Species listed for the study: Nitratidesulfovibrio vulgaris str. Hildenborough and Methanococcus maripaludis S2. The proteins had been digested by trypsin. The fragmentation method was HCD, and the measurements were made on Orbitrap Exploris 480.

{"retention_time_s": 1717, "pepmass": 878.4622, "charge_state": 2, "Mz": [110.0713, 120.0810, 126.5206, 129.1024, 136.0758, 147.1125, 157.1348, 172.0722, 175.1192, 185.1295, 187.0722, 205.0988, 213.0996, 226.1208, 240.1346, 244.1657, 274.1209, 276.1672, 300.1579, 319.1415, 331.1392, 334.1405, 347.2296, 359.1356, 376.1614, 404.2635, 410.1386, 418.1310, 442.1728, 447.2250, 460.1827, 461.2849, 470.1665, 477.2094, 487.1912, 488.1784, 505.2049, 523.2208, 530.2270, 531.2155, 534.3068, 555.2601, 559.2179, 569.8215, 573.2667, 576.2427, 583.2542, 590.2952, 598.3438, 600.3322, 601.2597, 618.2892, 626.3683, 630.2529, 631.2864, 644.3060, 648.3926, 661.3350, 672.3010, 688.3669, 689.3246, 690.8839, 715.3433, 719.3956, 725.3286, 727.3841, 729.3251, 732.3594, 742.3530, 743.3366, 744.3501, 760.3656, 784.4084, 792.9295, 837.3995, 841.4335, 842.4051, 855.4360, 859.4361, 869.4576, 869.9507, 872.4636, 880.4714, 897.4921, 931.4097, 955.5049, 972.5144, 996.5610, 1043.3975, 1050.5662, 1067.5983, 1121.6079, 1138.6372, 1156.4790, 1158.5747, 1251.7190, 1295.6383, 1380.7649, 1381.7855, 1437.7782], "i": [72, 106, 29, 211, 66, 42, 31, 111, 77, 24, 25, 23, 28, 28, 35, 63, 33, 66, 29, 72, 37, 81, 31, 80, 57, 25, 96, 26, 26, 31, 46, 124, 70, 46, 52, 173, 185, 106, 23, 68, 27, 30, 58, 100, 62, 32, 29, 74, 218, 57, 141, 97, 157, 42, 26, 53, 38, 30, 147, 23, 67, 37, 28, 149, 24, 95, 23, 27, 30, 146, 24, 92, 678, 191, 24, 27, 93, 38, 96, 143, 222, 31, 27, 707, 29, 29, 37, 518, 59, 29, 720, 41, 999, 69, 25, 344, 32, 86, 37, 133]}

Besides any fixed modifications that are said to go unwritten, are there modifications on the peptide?
No.

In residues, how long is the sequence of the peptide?
17 residues long.

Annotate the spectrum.
y11 1138.6372 | y10 1067.5983 | y8 897.4921 | y7 784.4084 | y9 996.5610 | y12 1251.7190 | p-NH3++ 869.9507 | y5 598.3438 | y15++ 792.9295 | b5 505.2049 | b5-NH3 488.1784 | y12++ 626.3683 | y14++ 719.3956 | b7-NH3 672.3010 | b8-NH3 743.3366 | p-H2O++ 869.4576 | b6-NH3 601.2597 | y14 1437.7782 | y4 461.2849 | b2 172.0722 | imm(F) 120.0810 | y11++ 569.8215 | b6 618.2892 | b9 859.4361 | y6 727.3841 | b9-NH3 842.4051 | b8 760.3656 | y13 1380.7649 | int(FGE) 334.1405 | b4-NH3 359.1356 | y1 175.1192 | a6 590.2952 | imm(H) 110.0713 | b3 319.1415 | b7 689.3246 | y2 276.1672 | b4 376.1614 | b5-H2O 487.1912 | a5 477.2094 | y11-NH3 1121.6079 | y13++ 690.8839 | b10 972.5144 | b13 1295.6383 | int(FGEI) 447.2250 | int(IA-CO) 157.1348 | b8-H2O 742.3530 | a7 661.3350 | int(GEI) 300.1579 | y10-NH3 1050.5662 | y10++ 534.3068 | y8-NH3 880.4714 | b12 1158.5747 | y3 404.2635 | int(GE) 187.0722 | int(IA) 185.1295 | int(FG) 205.0988

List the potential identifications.
GNFGEIAAVLGEHGKTR (confidence 0.99)

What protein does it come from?
Hydroxyethylthiazole kinase (thiM, Q6LY53, Methanococcus maripaludis), residues 120 to 136.

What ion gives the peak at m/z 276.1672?
At m/z 276.1672: y2, corresponding to the last 2 residues (TR), charge 1+.